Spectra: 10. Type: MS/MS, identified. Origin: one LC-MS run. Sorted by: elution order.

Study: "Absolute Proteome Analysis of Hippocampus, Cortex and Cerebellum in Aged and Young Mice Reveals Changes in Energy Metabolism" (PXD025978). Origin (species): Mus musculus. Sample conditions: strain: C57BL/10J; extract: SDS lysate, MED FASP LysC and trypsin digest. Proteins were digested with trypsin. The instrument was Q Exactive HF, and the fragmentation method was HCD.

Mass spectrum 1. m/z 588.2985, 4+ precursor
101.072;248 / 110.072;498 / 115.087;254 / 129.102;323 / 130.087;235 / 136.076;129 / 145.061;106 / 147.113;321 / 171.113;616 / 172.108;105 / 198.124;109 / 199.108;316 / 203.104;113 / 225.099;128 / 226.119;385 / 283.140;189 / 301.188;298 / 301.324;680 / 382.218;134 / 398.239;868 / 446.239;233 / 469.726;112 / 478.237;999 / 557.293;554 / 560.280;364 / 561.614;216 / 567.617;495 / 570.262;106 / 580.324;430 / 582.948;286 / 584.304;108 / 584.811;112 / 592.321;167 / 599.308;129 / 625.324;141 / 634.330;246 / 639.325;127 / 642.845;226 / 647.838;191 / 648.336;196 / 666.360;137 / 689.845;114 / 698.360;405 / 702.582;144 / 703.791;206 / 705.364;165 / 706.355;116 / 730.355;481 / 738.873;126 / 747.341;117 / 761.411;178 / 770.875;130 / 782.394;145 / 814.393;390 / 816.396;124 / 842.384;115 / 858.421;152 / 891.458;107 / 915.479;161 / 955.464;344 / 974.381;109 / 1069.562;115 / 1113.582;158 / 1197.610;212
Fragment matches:
147.113 → y1
301.188 → y3
398.239 → y4
730.355 → y7
858.421 → y8
955.464 → y9
478.237 → y9++
199.108 → b2
580.324 → b5
1113.582 → b11
557.293 → b11++
634.330 → b13++
698.360 → b14++
129.102 → y1-H2O
130.087 → y1-NH3
666.360 → y7-CH4SO
446.239 → y9-CH4SO++
469.726 → y9-NH3++
625.324 → b13-H2O++
689.845 → b14-NH3++
171.113 → a2
198.124 → internal-PQ-CO
226.119 → internal-PQ
283.140 → internal-PQG
382.218 → internal-PQR
101.072 → imm. Q
Assignment: TPPQRPPPQGGPGQPQGM[Oxidation]QPPGK
Certainty: probable, 90%
Also possible: none in contention

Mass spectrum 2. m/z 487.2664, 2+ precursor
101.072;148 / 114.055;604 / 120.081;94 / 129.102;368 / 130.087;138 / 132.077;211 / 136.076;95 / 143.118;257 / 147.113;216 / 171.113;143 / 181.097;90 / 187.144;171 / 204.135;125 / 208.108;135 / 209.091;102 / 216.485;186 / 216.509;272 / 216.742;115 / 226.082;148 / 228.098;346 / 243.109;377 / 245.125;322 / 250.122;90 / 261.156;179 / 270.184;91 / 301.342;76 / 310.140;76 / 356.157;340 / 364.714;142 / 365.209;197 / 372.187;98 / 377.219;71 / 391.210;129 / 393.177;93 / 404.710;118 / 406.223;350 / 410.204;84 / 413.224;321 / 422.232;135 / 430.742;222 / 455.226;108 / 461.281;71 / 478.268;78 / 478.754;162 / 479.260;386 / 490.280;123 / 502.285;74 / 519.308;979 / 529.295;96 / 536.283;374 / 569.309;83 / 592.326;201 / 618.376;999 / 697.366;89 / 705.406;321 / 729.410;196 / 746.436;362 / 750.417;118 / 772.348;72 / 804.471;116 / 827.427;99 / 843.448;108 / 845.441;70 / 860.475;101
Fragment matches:
147.113 → y1
250.122 → y2
406.223 → y3
519.308 → y4
618.376 → y5
746.436 → y6
860.475 → y7
430.742 → y7++
114.055 → b1
228.098 → b2
356.157 → b3
455.226 → b4
827.427 → b7
129.102 → y1-H2O
130.087 → y1-NH3
502.285 → y4-NH3
729.410 → y6-NH3
365.209 → y6-NH3++
843.448 → y7-NH3
422.232 → y7-NH3++
478.754 → prec-NH3++
243.109 → internal-NQ
101.072 → imm. Q
Assignment: [Acetyl]-ANQVIRCK
Certainty: secure, 99%
Also possible: none in contention

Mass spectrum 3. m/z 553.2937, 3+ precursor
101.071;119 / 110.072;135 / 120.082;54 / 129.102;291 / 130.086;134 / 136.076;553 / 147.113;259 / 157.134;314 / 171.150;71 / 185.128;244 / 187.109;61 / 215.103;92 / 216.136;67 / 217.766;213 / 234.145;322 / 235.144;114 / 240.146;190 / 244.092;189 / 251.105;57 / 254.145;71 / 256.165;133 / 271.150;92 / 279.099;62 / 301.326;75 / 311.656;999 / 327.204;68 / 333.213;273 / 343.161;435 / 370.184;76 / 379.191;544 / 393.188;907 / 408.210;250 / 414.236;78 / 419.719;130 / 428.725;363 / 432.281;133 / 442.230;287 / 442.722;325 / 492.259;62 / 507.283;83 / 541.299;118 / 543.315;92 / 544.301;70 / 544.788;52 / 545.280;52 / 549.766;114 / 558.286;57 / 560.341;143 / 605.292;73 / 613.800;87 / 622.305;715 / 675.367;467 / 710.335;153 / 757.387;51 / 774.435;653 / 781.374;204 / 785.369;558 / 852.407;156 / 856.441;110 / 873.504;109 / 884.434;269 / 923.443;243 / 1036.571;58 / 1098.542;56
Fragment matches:
147.113 → y1
234.145 → y2
333.213 → y3
432.281 → y4
560.341 → y5
675.367 → y6
774.435 → y7
873.504 → y8
1036.571 → y9
271.150 → b3
408.210 → b4
507.283 → b5
254.145 → b5++
622.305 → b6
311.656 → b6++
785.369 → b7
393.188 → b7++
884.434 → b8
442.722 → b8++
492.259 → b9++
1098.542 → b10
549.766 → b10++
613.800 → b11++
129.102 → y1-H2O
130.086 → y1-NH3
216.136 → y2-H2O
543.315 → y5-NH3
856.441 → a8
187.109 → internal-VS
215.103 → internal-VD
244.092 → internal-DQ
251.105 → internal-DY-CO
279.099 → internal-DY
343.161 → internal-VDQ
414.236 → internal-QVVS
442.230 → internal-VVDQ
101.071 → imm. Q
110.072 → imm. H
136.076 → imm. Y
Assignment: GGRHVDYVVDQVVSK
Certainty: secure, 99%
Also possible: none in contention
Probable co-eluting peptide: ALAAAGYDVEK, 2+, precursor 554.29. Ions: b2 185.128, b3 256.165, b4 327.204, y6 710.335, y7 781.374, y8 852.407, y9 923.443

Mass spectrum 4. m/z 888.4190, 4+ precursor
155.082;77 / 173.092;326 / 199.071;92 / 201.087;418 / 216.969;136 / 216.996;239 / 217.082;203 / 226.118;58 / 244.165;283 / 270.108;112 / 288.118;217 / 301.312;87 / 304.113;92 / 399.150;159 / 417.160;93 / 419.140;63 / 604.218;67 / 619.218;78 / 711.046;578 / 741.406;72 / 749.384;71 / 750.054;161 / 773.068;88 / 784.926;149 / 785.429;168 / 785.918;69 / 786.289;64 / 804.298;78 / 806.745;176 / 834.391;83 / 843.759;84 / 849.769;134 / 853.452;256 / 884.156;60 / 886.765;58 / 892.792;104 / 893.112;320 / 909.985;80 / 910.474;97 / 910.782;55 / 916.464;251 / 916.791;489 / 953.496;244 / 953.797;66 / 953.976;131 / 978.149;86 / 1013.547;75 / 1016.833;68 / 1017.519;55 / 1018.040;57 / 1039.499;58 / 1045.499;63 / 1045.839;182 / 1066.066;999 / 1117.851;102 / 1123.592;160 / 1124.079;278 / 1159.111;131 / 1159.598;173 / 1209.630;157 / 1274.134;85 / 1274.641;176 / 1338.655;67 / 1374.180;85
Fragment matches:
244.165 → y2
1013.547 → y10
741.406 → y15++
784.926 → y16++
853.452 → y17++
909.985 → y18++
953.496 → y19++
1066.066 → y21++
711.046 → y21+++
1123.592 → y22++
749.384 → y22+++
1159.111 → y23++
773.068 → y23+++
1209.630 → y24++
806.745 → y24+++
1274.134 → y25++
849.769 → y25+++
1338.655 → y26++
892.792 → y26+++
1374.180 → y27++
916.464 → y27+++
978.149 → y29+++
1045.499 → y31+++
201.087 → b2
288.118 → b3
417.160 → b4
619.218 → b6
804.298 → b8
270.108 → b3-H2O
399.150 → b4-H2O
786.289 → b8-H2O
173.092 → a2
884.156 → prec-NH3++++
199.071 → internal-ES-H2O
217.082 → internal-ES
226.118 → internal-PQ
304.113 → internal-SES
419.140 → internal-SESD
785.429 → y16++ isotope
916.791 → y27+++ isotope
1045.839 → y31+++ isotope
1274.641 → y25++ isotope
Assignment: AESESDGQAEETADPQSLHSGRSPAPVQTATTAPK
Certainty: secure, 99%
Also possible: none in contention

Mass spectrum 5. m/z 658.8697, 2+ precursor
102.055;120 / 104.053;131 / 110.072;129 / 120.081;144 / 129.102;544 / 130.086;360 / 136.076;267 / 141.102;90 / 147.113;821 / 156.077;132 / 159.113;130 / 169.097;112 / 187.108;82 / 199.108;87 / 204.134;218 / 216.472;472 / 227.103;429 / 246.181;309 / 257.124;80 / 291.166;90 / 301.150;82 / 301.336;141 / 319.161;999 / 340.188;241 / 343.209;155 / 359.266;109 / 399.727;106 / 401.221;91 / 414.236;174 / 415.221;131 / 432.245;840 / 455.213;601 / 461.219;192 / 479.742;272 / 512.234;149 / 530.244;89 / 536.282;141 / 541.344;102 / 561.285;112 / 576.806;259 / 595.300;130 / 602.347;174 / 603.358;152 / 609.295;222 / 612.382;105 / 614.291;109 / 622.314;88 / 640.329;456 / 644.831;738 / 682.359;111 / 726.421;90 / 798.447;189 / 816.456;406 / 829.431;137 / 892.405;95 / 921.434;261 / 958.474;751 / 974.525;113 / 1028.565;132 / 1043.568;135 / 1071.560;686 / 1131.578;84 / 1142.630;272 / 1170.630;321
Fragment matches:
147.113 → y1
246.181 → y2
359.266 → y3
974.525 → y8
187.108 → b2
343.209 → b3
682.359 → b6
829.431 → b7
415.221 → b7++
958.474 → b8
479.742 → b8++
1071.560 → b9
536.282 → b9++
1170.630 → b10
129.102 → y1-H2O
130.086 → y1-NH3
169.097 → b2-H2O
576.806 → b10-H2O++
159.113 → a2
1043.568 → a9
1142.630 → a10
102.055 → imm. E
120.081 → imm. F
Assignment: SVRPQNFELVK
Certainty: secure, 99%
Also possible: none in contention

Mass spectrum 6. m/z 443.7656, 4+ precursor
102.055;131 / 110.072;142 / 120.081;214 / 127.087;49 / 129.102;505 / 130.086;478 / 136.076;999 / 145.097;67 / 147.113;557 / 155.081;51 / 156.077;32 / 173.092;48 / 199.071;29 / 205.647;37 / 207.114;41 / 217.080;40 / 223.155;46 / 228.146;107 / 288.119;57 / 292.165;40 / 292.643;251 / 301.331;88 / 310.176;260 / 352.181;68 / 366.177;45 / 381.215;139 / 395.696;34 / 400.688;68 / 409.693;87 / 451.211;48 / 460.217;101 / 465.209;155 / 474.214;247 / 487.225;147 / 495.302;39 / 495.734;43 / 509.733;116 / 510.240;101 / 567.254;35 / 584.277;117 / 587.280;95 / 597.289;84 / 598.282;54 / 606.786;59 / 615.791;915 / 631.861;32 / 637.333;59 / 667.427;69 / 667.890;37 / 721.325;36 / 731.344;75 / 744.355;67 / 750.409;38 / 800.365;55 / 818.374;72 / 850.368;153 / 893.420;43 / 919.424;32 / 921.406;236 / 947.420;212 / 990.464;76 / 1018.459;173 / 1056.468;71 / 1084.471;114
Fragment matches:
147.113 → y1
667.890 → y11++
228.146 → b2
495.302 → b5
631.861 → b11++
129.102 → y1-H2O
130.086 → y1-NH3
381.215 → b7-H2O++
102.055 → imm. E
110.072 → imm. H
120.081 → imm. F
Assignment: RAPIGFHRVVEILHK
Certainty: probable, 90%
Also possible: none in contention

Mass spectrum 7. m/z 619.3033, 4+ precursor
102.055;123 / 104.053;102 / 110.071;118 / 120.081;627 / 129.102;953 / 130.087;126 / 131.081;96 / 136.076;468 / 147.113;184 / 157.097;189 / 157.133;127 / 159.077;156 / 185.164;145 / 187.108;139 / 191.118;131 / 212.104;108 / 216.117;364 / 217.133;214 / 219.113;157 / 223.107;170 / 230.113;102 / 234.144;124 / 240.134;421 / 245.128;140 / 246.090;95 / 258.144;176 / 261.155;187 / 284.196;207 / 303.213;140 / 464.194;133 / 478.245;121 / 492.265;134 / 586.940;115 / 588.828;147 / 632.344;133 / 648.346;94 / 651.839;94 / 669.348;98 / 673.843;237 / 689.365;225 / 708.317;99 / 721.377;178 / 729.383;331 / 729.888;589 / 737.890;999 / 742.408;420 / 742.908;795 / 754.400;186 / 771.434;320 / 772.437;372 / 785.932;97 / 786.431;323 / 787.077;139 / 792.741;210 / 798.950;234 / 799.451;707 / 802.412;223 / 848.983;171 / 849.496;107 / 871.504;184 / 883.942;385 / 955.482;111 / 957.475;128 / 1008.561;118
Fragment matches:
147.113 → y1
303.213 → y2
588.828 → y10++
632.344 → y11++
689.365 → y12++
737.890 → y13++
492.265 → y13+++
802.412 → y14++
883.942 → y15++
957.475 → y16++
219.113 → b2
464.194 → b4
708.317 → b6
129.102 → y1-H2O
130.087 → y1-NH3
729.383 → y13-NH3++
191.118 → a2
102.055 → imm. E
104.053 → imm. M
120.081 → imm. F
136.076 → imm. Y
Assignment: FAMNPFYEPNSPIRSSAFDRK
Certainty: secure, 99%
Also possible: none in contention

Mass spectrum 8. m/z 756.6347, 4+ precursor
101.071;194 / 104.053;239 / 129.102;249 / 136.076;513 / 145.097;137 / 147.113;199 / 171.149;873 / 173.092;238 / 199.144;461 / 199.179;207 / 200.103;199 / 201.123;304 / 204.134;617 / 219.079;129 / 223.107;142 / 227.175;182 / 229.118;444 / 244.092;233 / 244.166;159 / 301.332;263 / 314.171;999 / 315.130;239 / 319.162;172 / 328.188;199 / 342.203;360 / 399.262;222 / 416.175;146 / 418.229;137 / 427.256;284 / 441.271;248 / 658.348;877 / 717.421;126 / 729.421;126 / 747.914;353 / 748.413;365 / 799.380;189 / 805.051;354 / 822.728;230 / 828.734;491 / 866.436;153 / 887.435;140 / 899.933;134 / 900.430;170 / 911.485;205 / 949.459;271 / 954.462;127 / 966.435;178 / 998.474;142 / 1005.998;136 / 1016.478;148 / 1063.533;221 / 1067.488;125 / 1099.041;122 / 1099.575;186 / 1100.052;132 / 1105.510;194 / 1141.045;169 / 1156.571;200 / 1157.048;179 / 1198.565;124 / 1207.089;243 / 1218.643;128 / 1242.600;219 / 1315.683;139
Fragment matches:
147.113 → y1
204.134 → y2
319.162 → y3
418.229 → y4
717.421 → y7
911.485 → y9
899.933 → y18++
949.459 → y19++
1005.998 → y20++
1063.533 → y21++
1099.041 → y22++
1207.089 → y24++
805.051 → y24+++
1242.600 → y25++
828.734 → y25+++
866.436 → y26+++
199.144 → b2
314.171 → b3
427.256 → b4
129.102 → y1-H2O
1198.565 → y24-NH3++
171.149 → a2
399.262 → a4
145.097 → internal-AT-CO
173.092 → internal-AT
199.179 → internal-LL-CO
201.123 → internal-TV
227.175 → internal-LL
229.118 → internal-DL
328.188 → internal-VDL
342.203 → internal-DLL
441.271 → internal-VDLL
101.071 → imm. Q
900.430 → y18++ isotope
Assignment: VVDLLATDADIVSRCQGGNNAGHTVVVDGK
Certainty: secure, 99%
Also possible: none in contention

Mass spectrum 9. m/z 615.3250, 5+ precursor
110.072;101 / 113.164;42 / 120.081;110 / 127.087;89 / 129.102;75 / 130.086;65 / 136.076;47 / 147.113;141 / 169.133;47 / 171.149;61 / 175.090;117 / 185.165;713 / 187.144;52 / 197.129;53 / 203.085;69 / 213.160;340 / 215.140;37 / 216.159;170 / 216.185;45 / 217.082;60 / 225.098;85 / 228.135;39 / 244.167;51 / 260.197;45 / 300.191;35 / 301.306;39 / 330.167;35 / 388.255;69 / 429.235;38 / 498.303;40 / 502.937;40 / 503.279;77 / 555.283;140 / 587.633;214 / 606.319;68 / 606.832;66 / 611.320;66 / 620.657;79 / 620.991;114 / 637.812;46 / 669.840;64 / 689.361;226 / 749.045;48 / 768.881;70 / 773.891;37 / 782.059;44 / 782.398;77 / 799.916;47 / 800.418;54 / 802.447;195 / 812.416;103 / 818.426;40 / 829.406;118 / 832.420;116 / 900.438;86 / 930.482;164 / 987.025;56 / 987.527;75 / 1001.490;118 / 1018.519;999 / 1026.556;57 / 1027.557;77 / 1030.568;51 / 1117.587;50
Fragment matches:
147.113 → y1
260.197 → y2
498.303 → y4
829.406 → y7
900.438 → y8
1001.490 → y9
225.098 → b2
669.840 → b12++
832.420 → b15++
555.283 → b15+++
587.633 → b16+++
930.482 → b17++
620.657 → b17+++
987.025 → b18++
129.102 → y1-H2O
130.086 → y1-NH3
1027.557 → b19-H2O++
110.072 → imm. H
120.081 → imm. F
620.991 → b17+++ isotope
987.527 → b18++ isotope
Assignment: SHFDGVRALAFHPVEPVLVTASEDHTLK
Certainty: probable, 90%
Also possible: none in contention
Probable co-eluting peptide: LVSELWDAGIK, 2+, precursor 615.84. Ions: b2 213.160, b3 300.191, y4 388.255, b4 429.235, y6 689.361, y7 802.447, y9 1018.519, y10 1117.587

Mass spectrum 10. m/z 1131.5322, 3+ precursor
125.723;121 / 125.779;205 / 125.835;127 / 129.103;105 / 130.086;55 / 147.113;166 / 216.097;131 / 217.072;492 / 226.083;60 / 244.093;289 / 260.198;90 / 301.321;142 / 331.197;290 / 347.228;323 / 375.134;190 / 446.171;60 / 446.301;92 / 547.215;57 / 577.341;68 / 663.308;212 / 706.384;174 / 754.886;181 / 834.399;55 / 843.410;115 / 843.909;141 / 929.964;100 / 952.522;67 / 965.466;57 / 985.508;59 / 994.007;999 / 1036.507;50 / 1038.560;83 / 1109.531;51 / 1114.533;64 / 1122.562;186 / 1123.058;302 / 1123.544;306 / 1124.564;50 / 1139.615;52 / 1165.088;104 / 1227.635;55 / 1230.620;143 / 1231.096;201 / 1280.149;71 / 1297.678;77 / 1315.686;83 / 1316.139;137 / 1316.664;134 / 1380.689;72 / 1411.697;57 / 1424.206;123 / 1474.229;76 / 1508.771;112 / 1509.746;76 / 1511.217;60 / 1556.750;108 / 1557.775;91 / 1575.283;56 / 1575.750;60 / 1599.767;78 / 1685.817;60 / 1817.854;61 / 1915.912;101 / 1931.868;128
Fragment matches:
147.113 → y1
952.522 → y8
1230.620 → y10
994.007 → y17++
1165.088 → y21++
1280.149 → y23++
1474.229 → y27++
1509.746 → y28++
1575.283 → y29++
244.093 → b2
375.134 → b3
446.171 → b4
547.215 → b5
129.103 → y1-H2O
130.086 → y1-NH3
985.508 → y17-NH3++
226.083 → b2-H2O
216.097 → a2
Assignment: NEMATSEAVMGLGDPRSTMLAYDASSIQYRK
Certainty: probable, 90%
Also possible: none in contention